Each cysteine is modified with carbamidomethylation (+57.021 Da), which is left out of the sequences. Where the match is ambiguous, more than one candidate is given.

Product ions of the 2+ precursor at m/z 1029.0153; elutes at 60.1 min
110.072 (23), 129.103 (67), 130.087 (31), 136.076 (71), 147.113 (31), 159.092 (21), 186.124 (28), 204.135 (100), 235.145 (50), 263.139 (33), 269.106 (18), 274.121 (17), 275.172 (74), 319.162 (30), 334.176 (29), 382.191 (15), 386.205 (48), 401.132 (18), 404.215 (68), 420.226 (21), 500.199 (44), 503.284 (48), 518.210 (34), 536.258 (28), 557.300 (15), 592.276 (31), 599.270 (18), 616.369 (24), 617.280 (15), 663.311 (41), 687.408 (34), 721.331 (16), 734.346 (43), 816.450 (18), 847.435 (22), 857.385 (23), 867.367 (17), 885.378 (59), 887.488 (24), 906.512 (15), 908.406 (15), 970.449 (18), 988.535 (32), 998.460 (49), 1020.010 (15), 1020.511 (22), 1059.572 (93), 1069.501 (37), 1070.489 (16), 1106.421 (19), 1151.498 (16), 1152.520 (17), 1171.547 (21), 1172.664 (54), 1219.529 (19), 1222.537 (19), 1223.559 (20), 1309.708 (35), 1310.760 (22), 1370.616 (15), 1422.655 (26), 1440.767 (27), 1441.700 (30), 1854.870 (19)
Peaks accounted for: 147.11: y1 +K | 204.14: y2 +G | 275.17: y3 +A | 404.22: y4 +E | 503.28: y5 +V | 616.37: y6 +L | 687.41: y7 +A | 816.45: y8 +E | 887.49: y9 +A | 988.54: y10 +T | 1059.57: y11 +A | 1172.66: y12 +L | 1309.71: y13 +H | 1440.77: y14 +M | 518.21: b5 | 617.28: b6 +V | 885.38: b8 +MH | 998.46: b9 +L | 1069.50: b10 +A | 1370.62: b13 +TAE | 721.33: b14++ +A | 129.10: y1-H2O | 130.09: y1-NH3 | 186.12: y2-H2O | 386.21: y4-H2O | 500.20: b5-H2O | 599.27: b6-H2O | 867.37: b8-H2O | 857.39: a8 | 1020.01: parent-H2O++ | 1020.51: parent-NH3++ | 269.11: int(MH) | 382.19: int(MHL) | 110.07: imm(H)
Shortlist:
1. VSDDTVMHLATAEALVEAGK | high, 99%
Molecular formula: C87H145N23O32S
Theoretical neutral mass: 2056.0147 Da
Share of listed intensity explained: 62%
Bonds covered: 15 of 19
Protein: ADP-ribosylhydrolase ARH1 (ADPRH, P54922)
Order not shown by the fragments: V1-T5

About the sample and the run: The sample under study is from Homo sapiens. Proteolysis was carried out with trypsin. Fragmentation was carried out by HCD.